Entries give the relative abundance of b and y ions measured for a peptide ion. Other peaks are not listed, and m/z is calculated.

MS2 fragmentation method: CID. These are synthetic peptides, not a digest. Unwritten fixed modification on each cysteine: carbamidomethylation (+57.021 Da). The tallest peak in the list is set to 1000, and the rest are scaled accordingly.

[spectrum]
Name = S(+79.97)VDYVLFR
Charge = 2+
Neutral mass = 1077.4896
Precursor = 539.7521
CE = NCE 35
Peak m/z  Height  ion
175.1190  100  y1
267.0740  90  b2
322.1874  850  y2
382.1010  170  b3
406.7187  10  y6 2+
435.2714  1000  y3
456.2529  20  y7 2+
534.3398  420  y4
545.1643  40  b4
644.2327  400  b5
697.4032  260  y5
757.3168  100  b6
812.4301  390  y6
904.3852  60  b7

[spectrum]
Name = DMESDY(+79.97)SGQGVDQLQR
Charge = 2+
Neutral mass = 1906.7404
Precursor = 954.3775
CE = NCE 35
Peak m/z  Height  ion
303.1775  70  y2
376.1173  30  b3
416.2616  140  y3
463.1493  20  b4
544.3202  240  y4
578.1763  40  b5
659.3471  1000  y5
723.3065  50  y12 2+
758.4155  140  y6
766.8225  390  y13 2+
815.4370  810  y7
821.2059  200  b6
831.3438  230  y14 2+
896.8640  110  y15 2+
908.2380  240  b7
943.4955  90  y8
965.2594  30  b8
1000.5170  480  y9
1087.5491  550  y10
1093.3180  420  b9
1150.3395  60  b10
1249.4078  500  b11
1330.5787  220  y11
1364.4348  120  b12
1445.6057  110  y12
1492.4934  120  b13
1532.6377  120  y13
1605.5775  140  b14
1733.6360  180  b15

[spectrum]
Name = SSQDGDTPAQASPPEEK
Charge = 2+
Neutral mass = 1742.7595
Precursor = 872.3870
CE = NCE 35
Peak m/z  Height  ion
276.1554  10  y2
418.1569  40  b4
475.1783  10  b5
502.2508  60  y4
590.2053  70  b6
599.3035  1000  y5
686.3356  390  y6
691.2529  200  b7
721.3257  30  y14 2+
757.3727  220  y7
785.3550  150  y15 2+
828.8710  20  y16 2+
859.3428  50  b9
885.4312  80  y8
956.4683  20  y9
987.4014  90  b10
1053.5211  720  y10
1058.4385  180  b11
1145.4706  510  b12
1154.5688  200  y11
1242.5233  20  b13
1269.5957  30  y12
1326.6172  100  y13
1441.6442  70  y14
1468.6187  30  b15
1597.6613  30  b16

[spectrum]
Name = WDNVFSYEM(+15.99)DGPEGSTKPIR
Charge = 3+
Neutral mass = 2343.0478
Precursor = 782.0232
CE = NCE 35
Peak m/z  Height  ion
302.1135  40  b2
379.7296  20  y7 2+
385.2558  30  y3
416.1565  50  b3
513.3508  20  y4
515.2249  80  b4
578.8015  20  y11 2+
614.3984  20  y5
662.2933  50  b5
701.4304  40  y6
716.8405  210  y13 2+
749.3253  80  b6
758.4519  30  y7
798.3721  150  y14 2+
841.8881  400  y15 2+
915.4224  1000  y16 2+
964.9565  70  y17 2+
984.5472  10  y9
1021.9780  340  y18 2+
1028.9332  10  b18 2+
1041.4313  60  b8
1079.4915  110  y19 2+
1085.4753  20  b19 2+
1303.4935  20  b10

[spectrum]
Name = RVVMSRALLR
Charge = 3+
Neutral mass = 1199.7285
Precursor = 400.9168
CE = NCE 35
Peak m/z  Height  ion
175.1190  480  y1
201.1472  30  y3 2+
236.6657  10  y4 2+
256.1768  50  b2
287.1625  20  b5 2+
288.2030  240  y2
314.7163  70  y5 2+
355.2452  450  b3
358.2323  130  y6 2+
365.2130  540  b6 2+
401.2871  10  y3
423.7525  100  y7 2+
457.2737  570  b8 2+
472.3242  710  y4
473.2867  1000  y8 2+
486.2857  420  b4
513.8157  670  b9 2+
522.8210  930  y9 2+
573.3177  130  b5
913.5400  10  b8

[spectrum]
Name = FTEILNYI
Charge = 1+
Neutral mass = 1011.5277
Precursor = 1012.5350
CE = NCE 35
Peak m/z  Height  ion
378.1660  30  b3
491.2500  81  b4
522.2922  91  y4
604.3341  162  b5
635.3763  81  y5
718.3770  242  b6
764.4189  101  y6
865.4666  81  y7
881.4404  1000  b7

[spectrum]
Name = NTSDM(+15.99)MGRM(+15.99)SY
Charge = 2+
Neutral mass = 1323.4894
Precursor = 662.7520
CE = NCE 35
Peak m/z  Height  ion
216.0979  147  b2
269.1132  103  y2
416.1486  132  y3
418.1569  59  b4
454.1772  59  y7 2+
455.1813  44  b8 2+
511.6906  44  y8 2+
528.6990  265  b9 2+
555.2067  309  y9 2+
565.1923  177  b5
572.2497  1000  y4
605.7305  294  y10 2+
629.2712  427  y5
696.2327  162  b6
753.2542  44  b7
760.3116  250  y6
907.3470  221  y7
909.3553  235  b8
1022.3740  206  y8
1056.3907  132  b9
1109.4060  515  y9
1143.4227  44  b10

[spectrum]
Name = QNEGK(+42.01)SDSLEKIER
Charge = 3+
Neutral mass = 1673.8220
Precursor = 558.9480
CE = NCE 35
Peak m/z  Height  ion
175.1190  10  y1
209.1264  20  y3 2+
243.1088  10  b2
273.1739  20  y4 2+
304.1616  10  y2
337.6952  40  y5 2+
394.2372  30  y6 2+
417.2456  20  y3
429.1729  100  b4
437.7533  140  y7 2+
495.2667  120  y8 2+
501.2303  30  b9 2+
538.7828  1000  y9 2+
545.3406  50  y4
565.7516  20  b10 2+
623.8355  90  y10 2+
652.3463  310  y11 2+
674.3832  20  y5
686.3104  20  b6
716.8676  150  y12 2+
750.8625  10  b13 2+
773.8890  20  y13 2+
787.4672  10  y6
801.3373  10  b7
874.4993  10  y7

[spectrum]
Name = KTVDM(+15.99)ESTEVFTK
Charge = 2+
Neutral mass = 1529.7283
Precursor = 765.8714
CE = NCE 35
Peak m/z  Height  ion
230.1499  39  b2
248.1605  98  y2
329.2183  59  b3
395.2289  471  y3
404.1813  20  b7 2+
444.2453  588  b4
454.7051  39  b8 2+
494.2973  314  y4
519.2264  59  b9 2+
544.2524  39  y9 2+
568.7606  20  b10 2+
591.2807  59  b5
601.7659  59  y10 2+
623.3399  59  y5
642.2949  39  b11 2+
651.3001  196  y11 2+
692.8187  118  b12 2+
701.8240  392  y12 2+
720.3232  216  b6
724.3876  333  y6
807.3553  39  b7
811.4196  274  y7
908.4030  39  b8
940.4622  196  y8
1037.4456  353  b9
1087.4976  1000  y9
1136.5140  412  b10
1202.5245  333  y10
1283.5824  314  b11
1301.5930  255  y11
1384.6301  235  b12
1402.6406  333  y12